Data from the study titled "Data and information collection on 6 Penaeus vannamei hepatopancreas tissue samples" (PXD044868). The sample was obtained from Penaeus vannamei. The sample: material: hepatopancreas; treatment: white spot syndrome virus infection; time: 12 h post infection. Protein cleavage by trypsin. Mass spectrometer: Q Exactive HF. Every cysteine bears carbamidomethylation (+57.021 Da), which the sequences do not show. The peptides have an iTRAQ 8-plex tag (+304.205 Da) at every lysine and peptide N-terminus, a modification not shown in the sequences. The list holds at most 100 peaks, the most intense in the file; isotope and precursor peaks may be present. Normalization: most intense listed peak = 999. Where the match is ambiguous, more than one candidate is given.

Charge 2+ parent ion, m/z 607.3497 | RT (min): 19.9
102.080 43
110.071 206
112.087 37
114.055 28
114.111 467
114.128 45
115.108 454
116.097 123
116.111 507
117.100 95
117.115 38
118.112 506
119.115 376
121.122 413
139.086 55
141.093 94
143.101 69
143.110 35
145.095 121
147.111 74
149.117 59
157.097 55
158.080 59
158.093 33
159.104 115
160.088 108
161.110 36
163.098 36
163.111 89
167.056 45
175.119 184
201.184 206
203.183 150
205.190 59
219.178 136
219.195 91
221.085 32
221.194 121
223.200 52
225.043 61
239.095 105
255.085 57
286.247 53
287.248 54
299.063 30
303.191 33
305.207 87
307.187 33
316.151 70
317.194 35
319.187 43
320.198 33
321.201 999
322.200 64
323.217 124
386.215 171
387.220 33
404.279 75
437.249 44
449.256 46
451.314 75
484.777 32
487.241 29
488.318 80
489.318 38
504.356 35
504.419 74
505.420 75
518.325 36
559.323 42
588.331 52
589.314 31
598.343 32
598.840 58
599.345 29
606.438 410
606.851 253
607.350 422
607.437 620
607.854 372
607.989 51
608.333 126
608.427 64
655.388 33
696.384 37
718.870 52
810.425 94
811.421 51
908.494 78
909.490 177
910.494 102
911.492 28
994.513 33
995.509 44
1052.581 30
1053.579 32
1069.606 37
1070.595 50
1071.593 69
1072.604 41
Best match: VNHLEAAR - 90%
PTMs: only the fixed ones; Calculated monoisotopic mass: 1212.6882 Da; Error: -2.7 ppm; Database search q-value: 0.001
Fragment ions: 175.12 y1+, 317.19 y3+, 559.32 y5+, 696.38 y6+, 810.43 y7+, 404.28 b1+, 518.33 b2+, 655.39 b3+, 449.26 b5++, 484.78 b6++, 158.09 y1-NH3+, 598.34 prec-H2O++, 598.84 prec-NH3++, 607.35 prec++, 110.07 H immonium, 112.09 R-NH3 immonium, 114.11 reporter, 115.11 reporter, 116.11 reporter, 117.12 reporter, 118.11 reporter, 119.12 reporter, 121.12 reporter, 599.35 prec-NH3++ M+1, 607.85 prec++ M+1, 811.42 y7+ M+1